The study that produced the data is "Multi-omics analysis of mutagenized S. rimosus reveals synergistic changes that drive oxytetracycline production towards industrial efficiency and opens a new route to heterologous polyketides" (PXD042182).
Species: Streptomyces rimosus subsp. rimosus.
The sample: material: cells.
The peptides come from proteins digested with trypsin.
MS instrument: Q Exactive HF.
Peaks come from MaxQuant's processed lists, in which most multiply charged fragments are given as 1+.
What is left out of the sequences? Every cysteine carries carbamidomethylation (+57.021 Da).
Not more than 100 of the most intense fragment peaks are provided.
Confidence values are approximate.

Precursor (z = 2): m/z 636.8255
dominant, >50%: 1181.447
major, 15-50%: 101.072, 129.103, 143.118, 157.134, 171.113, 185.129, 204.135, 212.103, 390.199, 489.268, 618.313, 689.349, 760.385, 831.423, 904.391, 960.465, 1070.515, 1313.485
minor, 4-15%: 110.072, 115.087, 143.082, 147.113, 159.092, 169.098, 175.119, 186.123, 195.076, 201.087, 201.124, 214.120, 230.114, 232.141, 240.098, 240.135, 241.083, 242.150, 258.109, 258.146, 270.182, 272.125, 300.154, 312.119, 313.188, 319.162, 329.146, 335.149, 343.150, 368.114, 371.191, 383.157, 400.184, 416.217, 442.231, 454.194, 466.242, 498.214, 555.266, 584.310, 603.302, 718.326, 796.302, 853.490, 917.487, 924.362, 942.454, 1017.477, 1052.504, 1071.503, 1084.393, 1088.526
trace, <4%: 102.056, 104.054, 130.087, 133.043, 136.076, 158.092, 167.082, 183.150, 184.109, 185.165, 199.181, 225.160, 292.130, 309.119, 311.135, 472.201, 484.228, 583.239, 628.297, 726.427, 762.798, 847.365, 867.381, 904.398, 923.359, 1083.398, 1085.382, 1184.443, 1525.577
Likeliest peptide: AIQEAAAEVADGK
Confidence in the match: almost certain
Mods: none | Formula: C53H89N15O21 | Theoretical neutral mass: 1271.6357 Da | Error: +0.6 ppm | Share of listed intensity explained: 45% | Protein's organism: Streptomyces rimosus | Observed mass: 1271.636 Da | Residues the ladder does not order: A1-I2
Identified fragments: 147.113 y1, 204.135 y2, 319.162 y3, 390.199 y4, 489.268 y5, 618.313 y6, 689.349 y7, 760.385 y8, 831.423 y9, 416.217 y9²⁺, 960.465 y10, 1088.526 y11, 185.129 b2, 313.188 b3, 442.231 b4, 584.310 b6, 129.103 y1-H2O, 130.087 y1-NH3, 186.123 y2-H2O, 942.454 y10-H2O, 1070.515 y11-H2O, 1071.503 y11-NH3, 157.134 a2, 214.120 int. AAA, 272.125 int. EAA, 300.154 int. AEV, 311.135 int. QEA-H2O, 329.146 int. QEA, 371.191 int. IQE, 400.184 int. QEAA, 101.072 imm Q, 102.056 imm E